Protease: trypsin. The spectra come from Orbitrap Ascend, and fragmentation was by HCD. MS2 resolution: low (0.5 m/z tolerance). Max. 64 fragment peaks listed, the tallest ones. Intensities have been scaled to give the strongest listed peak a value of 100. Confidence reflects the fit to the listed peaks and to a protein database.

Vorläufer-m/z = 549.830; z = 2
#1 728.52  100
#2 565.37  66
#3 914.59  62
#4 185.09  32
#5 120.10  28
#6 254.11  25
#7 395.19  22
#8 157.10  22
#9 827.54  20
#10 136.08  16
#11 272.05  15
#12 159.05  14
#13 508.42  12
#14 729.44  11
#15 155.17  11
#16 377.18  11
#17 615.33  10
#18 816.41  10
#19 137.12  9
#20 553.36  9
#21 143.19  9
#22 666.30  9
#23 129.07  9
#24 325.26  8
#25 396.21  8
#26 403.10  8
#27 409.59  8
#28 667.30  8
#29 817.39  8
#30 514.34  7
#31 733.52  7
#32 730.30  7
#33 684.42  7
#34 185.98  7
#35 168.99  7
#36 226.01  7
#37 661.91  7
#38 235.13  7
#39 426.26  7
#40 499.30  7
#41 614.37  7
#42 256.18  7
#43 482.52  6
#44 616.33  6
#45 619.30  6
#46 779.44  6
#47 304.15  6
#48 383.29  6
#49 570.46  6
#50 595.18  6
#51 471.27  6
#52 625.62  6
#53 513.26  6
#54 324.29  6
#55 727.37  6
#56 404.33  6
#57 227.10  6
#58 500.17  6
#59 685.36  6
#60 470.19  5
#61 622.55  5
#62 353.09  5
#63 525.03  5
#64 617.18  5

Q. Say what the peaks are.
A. y3 +PIR(+10) (395.19); y4 +L (508.42); y5 +G (565.37); y6 +Y (728.52); y7 +V (827.54); y8 +S (914.59); y9++ +L (514.34); b3 +ALS (272.05); y3-H2O (377.18); b3-H2O (254.11); b4-H2O (353.09); a2 (157.10); y1 or b2 (185.09); imm Y (136.08); y6 iso1 (729.44)

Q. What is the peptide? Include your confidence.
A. ALSVYGLPIR(+10) (high, 99%)